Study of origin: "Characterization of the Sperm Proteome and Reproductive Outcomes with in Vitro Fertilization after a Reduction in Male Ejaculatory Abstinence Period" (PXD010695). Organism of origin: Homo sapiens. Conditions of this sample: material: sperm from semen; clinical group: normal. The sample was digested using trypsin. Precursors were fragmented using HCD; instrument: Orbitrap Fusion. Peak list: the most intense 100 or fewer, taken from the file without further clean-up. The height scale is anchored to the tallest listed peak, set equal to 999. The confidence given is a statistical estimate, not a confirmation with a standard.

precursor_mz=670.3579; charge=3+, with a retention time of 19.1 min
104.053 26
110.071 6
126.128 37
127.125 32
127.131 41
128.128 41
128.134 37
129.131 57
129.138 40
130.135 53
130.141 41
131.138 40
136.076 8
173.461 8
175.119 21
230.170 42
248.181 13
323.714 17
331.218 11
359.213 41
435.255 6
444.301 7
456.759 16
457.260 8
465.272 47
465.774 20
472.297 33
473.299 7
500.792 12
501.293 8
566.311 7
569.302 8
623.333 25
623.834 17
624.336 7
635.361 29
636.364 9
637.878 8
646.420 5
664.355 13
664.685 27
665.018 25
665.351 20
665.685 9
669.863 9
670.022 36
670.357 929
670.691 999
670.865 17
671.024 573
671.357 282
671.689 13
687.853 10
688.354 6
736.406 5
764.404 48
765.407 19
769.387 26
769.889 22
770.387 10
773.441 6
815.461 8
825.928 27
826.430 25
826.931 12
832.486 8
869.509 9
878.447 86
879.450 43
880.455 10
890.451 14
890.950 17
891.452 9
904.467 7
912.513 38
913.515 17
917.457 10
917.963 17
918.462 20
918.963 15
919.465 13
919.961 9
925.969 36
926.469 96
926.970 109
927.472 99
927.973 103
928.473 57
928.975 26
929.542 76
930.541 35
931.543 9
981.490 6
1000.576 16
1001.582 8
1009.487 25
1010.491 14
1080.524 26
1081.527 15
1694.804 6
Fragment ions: 175.119 is y1+ +R | 646.420 is y3+ +NK[+229.1629] | 323.714 is y3++ | 832.486 is y5+ +GE | 929.542 is y6+ +P | 465.272 is y6++ | 1000.576 is y7+ +A | 500.792 is y7++ | 566.311 is y8++ +M | 623.333 is y9++ +N | 687.853 is y10++ +E | 769.387 is y11++ +Y | 825.928 is y12++ +I | 359.213 is b1+ +[+229.1629]-E | 472.297 is b2+ +I | 635.361 is b3+ +Y | 764.404 is b4+ +E | 878.447 is b5+ +N | 1009.487 is b6+ +M | 1080.524 is b7+ +A | 815.461 is y5-NH3+ | 912.513 is y6-NH3+ | 456.759 is y6-NH3++ | 331.218 is a1+ | 444.301 is a2+ | 736.406 is a4+ | 981.490 is a6+ | 664.355 is precursor-H2O+++ | 664.685 is precursor-NH3+++ | 670.357 is precursor+++ | 104.053 is Imm-M | 136.076 is Imm-Y | 230.170 is cleaved tag | 126.128 is reporter | 127.125 is reporter | 127.131 is reporter | 128.128 is reporter | 128.134 is reporter | 129.131 is reporter | 129.138 is reporter | 130.135 is reporter | 130.141 is reporter | 131.138 is reporter | 457.260 is y6-NH3++ isotope | 465.774 is y6++ isotope | 473.299 is b2+ isotope | 501.293 is y7++ isotope | 623.834 is y9++ isotope | 624.336 is y9++ 2nd isotope | 636.364 is b3+ isotope | 665.018 is precursor-NH3+++ isotope | 665.351 is precursor-NH3+++ 2nd isotope | 665.685 is precursor-NH3+++ 3rd isotope | 670.691 is precursor+++ isotope | 671.024 is precursor+++ 2nd isotope | 671.357 is precursor+++ 3rd isotope | 688.354 is y10++ isotope | 765.407 is b4+ isotope | 769.889 is y11++ isotope | 770.387 is y11++ 2nd isotope | 826.430 is y12++ isotope | 826.931 is y12++ 2nd isotope | 879.450 is b5+ isotope | 880.455 is b5+ 2nd isotope | 913.515 is y6-NH3+ isotope | 930.541 is y6+ isotope | 931.543 is y6+ 2nd isotope | 1001.582 is y7+ isotope | 1010.491 is b6+ isotope | 1081.527 is b7+ isotope
Top candidate: [+229.1629]-EIYENMAPGENK[+229.1629]R
ID confidence: high
PTMs: a TMT 6/10/11-plex tag on the N-terminus and a TMT 6/10/11-plex tag on K12; Precursor error: +3.2 ppm; Explained intensity: 85%; Bonds covered: 10 of 12; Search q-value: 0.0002; Protein match: 26S proteasome non-ATPase regulatory subunit 2 (PSMD2, Q13200); Position in protein: 108-120; Measured neutral mass: 2008.052 Da; Stretches of unproven order: G9-E10, N11-K12